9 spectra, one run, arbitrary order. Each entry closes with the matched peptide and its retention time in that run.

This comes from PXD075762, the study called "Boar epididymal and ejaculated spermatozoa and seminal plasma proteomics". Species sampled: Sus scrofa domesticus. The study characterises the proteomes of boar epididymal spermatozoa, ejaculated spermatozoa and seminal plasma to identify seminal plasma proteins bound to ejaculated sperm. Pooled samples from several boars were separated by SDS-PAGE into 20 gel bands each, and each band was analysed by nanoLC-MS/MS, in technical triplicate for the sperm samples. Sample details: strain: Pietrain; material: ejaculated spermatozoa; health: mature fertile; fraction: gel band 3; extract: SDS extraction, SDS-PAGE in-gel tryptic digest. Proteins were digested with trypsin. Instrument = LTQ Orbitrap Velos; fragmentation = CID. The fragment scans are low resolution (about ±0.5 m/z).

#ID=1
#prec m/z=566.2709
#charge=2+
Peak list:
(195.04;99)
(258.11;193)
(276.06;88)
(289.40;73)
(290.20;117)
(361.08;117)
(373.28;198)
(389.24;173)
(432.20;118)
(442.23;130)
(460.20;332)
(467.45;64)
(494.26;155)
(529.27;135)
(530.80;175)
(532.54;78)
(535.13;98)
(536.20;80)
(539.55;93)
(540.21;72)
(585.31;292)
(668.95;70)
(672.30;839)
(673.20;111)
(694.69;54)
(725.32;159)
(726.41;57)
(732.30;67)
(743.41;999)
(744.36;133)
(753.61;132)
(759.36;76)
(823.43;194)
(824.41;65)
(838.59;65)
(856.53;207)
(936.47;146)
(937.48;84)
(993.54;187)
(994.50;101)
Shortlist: {"GSMIASPDPEK": "high, 99%"}
Matched peaks:
y_3: 373.28
y_5: 585.31
y_6: 672.30
y_7: 743.41
y_8: 856.53
y_9²⁺: 494.26
b_4: 389.24
b_5: 460.20
b_8: 759.36
y_7-H2O: 725.32
b_3-H2O: 258.11
b_5-H2O: 442.23
b_6-H2O: 529.27
b_3 or y_2: 276.06
y_6 M+1: 673.20
y_7 M+1: 744.36
Retention time: 30.2 min

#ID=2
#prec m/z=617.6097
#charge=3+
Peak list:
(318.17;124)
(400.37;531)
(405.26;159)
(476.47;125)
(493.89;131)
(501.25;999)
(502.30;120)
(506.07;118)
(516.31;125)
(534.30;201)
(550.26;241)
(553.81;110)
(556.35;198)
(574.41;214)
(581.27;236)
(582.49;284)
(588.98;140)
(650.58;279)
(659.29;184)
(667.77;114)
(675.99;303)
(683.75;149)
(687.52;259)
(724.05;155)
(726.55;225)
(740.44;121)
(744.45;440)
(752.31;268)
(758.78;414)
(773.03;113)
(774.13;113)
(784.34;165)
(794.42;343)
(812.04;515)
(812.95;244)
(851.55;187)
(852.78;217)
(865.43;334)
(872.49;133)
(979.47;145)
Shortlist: {"MDASEAM[Oxidation]INQGWTPQR": "high, 98%"}
Matched peaks:
y_3: 400.37
y_4: 501.25
y_5: 687.52
y_6: 744.45
y_7: 872.49
y_8²⁺: 493.89
y_9²⁺: 550.26
y_11²⁺: 659.29
y_12²⁺: 724.05
b_3: 318.17
b_4: 405.26
b_5: 534.30
b_7: 752.31
b_8: 865.43
b_9: 979.47
b_12²⁺: 675.99
y_11-H2O²⁺: 650.58
b_5-H2O: 516.31
b_13²⁺ or y_6-H2O: 726.55
y_4 M+1: 502.30
Retention time: 48.7 min

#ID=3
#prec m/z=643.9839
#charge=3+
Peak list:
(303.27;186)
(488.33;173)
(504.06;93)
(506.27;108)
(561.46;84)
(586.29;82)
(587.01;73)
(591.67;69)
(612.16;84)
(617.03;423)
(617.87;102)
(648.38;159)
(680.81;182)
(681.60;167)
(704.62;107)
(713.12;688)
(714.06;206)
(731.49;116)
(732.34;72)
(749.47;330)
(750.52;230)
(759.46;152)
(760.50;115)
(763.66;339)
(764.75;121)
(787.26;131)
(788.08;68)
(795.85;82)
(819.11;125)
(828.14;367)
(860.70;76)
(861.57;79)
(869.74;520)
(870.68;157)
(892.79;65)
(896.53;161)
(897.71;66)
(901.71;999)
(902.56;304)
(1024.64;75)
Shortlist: {"KFETPGVM[Oxidation]QFTSEEKR": "high, 99%"}
Matched peaks:
y_2: 303.27
y_4: 561.46
y_5: 648.38
y_6: 749.47
y_7: 896.53
y_8: 1024.64
y_12²⁺: 713.12
y_13²⁺: 763.66
y_14²⁺: 828.14
y_15²⁺: 901.71
b_4: 506.27
b_7: 759.46
b_10²⁺: 591.67
y_14-H2O²⁺: 819.11
b_4-H2O: 488.33
b_15-H2O²⁺: 869.74
y_9²⁺ or b_5-NH3: 586.29
a_7 or y_6-H2O: 731.49
y_7 M+1: 897.71
Retention time: 35.5 min

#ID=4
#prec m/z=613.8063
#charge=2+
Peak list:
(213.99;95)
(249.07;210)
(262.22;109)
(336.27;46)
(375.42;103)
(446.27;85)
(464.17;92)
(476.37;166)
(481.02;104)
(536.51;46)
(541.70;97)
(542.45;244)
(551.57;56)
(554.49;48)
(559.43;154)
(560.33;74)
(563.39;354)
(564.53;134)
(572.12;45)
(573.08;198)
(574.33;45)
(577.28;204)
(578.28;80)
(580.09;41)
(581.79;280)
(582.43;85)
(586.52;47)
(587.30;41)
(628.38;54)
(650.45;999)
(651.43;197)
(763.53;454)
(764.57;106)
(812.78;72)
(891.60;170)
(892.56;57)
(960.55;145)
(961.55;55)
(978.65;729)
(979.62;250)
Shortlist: {"TM[Oxidation]SQLSSTLSR": "high, 99%"}
Matched peaks:
y_2: 262.22
y_3: 375.42
y_4: 476.37
y_5: 563.39
y_6: 650.45
y_7: 763.53
y_8: 891.60
y_9: 978.65
b_2: 249.07
b_3: 336.27
b_4: 464.17
b_5: 577.28
y_9-H2O: 960.55
y_9-H2O²⁺: 481.02
y_10-H2O²⁺: 554.49
b_4-H2O: 446.27
b_5-H2O: 559.43
y_5 M+1: 564.53
b_5 M+1: 578.28
y_6 M+1: 651.43
y_7 M+1: 764.57
y_8 M+1: 892.56
y_9 M+1: 979.62
Retention time: 28.6 min

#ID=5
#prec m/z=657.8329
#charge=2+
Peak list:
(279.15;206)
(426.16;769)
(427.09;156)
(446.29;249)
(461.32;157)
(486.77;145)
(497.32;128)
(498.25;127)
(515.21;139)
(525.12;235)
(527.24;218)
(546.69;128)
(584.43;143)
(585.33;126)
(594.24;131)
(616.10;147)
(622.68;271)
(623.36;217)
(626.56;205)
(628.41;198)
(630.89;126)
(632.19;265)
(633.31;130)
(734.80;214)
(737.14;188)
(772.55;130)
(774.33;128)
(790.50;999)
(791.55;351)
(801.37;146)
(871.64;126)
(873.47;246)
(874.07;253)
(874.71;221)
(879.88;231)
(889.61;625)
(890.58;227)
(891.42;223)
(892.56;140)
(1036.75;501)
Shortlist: {"M[Oxidation]MFVGTSVGTIR": "fairly high, 85%", "MM[Oxidation]FVGTSVGTIR": "very low, 15%"}
The peaks do not settle the modification site.
Matched peaks under the best match:
y_4: 446.29
y_8: 790.50
y_9: 889.61
y_10: 1036.75
y_11²⁺: 584.43
b_2: 279.15
b_3: 426.16
b_4: 525.12
a_4: 497.32
b_3 M+1: 427.09
y_8 M+1: 791.55
y_9 M+1: 890.58
Retention time: 50.1 min

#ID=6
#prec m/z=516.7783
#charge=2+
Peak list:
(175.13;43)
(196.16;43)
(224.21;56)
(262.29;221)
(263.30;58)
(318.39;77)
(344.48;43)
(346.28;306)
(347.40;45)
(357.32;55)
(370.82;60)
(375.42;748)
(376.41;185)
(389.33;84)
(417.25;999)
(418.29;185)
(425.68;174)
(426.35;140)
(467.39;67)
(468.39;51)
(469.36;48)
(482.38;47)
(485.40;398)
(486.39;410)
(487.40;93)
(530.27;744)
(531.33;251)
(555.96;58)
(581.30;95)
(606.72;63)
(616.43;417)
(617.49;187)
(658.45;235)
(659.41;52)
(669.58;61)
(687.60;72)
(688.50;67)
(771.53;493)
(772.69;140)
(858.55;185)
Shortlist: {"[Gln->pyro-Glu]-QAYALQLSR": "high, 99%"}
Matched peaks:
y_1: 175.13
y_2: 262.29
y_3: 375.42
y_5: 616.43
y_6: 687.60
y_6²⁺: 344.48
b_3: 346.28
b_4: 417.25
b_5: 530.27
b_6: 658.45
b_7: 771.53
b_8: 858.55
y_3-H2O: 357.32
y_4-NH3: 486.39
y_6-H2O: 669.58
a_3: 318.39
a_4: 389.33
y_3 M+1: 376.41
b_4 M+1: 418.29
y_4-NH3 M+1: 487.40
b_5 M+1: 531.33
y_5 M+1: 617.49
b_6 M+1: 659.41
b_7 M+1: 772.69
Retention time: 61.3 min

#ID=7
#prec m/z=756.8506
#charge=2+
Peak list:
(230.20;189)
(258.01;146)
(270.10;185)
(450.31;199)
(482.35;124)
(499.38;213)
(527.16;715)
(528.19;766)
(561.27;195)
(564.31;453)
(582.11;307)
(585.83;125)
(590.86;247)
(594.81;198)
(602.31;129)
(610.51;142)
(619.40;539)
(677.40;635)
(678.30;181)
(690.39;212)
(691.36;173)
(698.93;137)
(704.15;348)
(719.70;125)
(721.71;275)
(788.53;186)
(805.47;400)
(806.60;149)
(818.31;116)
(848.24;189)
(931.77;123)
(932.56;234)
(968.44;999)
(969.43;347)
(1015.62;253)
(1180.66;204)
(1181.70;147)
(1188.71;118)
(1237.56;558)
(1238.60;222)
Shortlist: {"QFGPDYQLNSSEK": "high, 99%"}
Matched peaks:
y_4: 450.31
y_5: 564.31
y_6: 677.40
y_7: 805.47
y_8: 968.44
y_10: 1180.66
y_10²⁺: 590.86
y_11²⁺: 619.40
y_11-H2O²⁺: 610.51
b_5-NH3: 528.19
b_6-H2O: 690.39
b_7-H2O: 818.31
y_11 or b_11: 1237.56
y_6 M+1: 678.30
y_7 M+1: 806.60
y_8 M+1: 969.43
y_10 M+1: 1181.70
Retention time: 42.2 min

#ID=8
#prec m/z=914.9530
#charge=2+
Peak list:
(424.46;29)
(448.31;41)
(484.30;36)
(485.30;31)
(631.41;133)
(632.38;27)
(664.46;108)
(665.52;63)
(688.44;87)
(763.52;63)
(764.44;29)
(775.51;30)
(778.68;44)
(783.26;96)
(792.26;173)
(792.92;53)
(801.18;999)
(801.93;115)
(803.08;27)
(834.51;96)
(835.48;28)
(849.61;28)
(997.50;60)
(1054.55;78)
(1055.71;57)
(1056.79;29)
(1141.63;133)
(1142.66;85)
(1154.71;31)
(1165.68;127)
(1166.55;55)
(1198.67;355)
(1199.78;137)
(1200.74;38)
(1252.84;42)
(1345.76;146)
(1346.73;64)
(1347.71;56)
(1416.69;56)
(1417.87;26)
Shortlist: {"LDPSAFGSGYAVSETTVK": "high, 99%"}
Matched peaks:
y_4: 448.31
y_6: 664.46
y_7: 763.52
y_8: 834.51
y_9: 997.50
y_10: 1054.55
y_11: 1141.63
y_12: 1198.67
y_13: 1345.76
y_14: 1416.69
y_16²⁺: 801.18
b_5: 484.30
b_6: 631.41
b_7: 688.44
b_8: 775.51
b_12: 1165.68
b_13: 1252.84
y_16-H2O²⁺: 792.26
y_17-H2O²⁺: 849.61
b_6 M+1: 632.38
y_7 M+1: 764.44
y_8 M+1: 835.48
y_10 M+1: 1055.71
y_11 M+1: 1142.66
b_12 M+1: 1166.55
y_12 M+1: 1199.78
y_13 M+1: 1346.73
y_14 M+1: 1417.87
Retention time: 59.4 min

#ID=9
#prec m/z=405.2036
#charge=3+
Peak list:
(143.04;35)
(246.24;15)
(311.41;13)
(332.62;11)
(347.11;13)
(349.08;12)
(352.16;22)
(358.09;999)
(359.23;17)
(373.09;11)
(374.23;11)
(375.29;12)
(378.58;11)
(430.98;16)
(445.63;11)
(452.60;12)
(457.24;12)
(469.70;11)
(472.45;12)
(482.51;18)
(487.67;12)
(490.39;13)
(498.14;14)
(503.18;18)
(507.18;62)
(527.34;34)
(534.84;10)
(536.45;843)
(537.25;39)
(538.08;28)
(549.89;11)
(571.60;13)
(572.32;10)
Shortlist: {"AAPLHSFDEAR": "high, 99%"}
Matched peaks:
y_9²⁺: 536.45
y_9³⁺: 358.09
b_2: 143.04
y_9-H2O²⁺: 527.34
Retention time: 27.6 min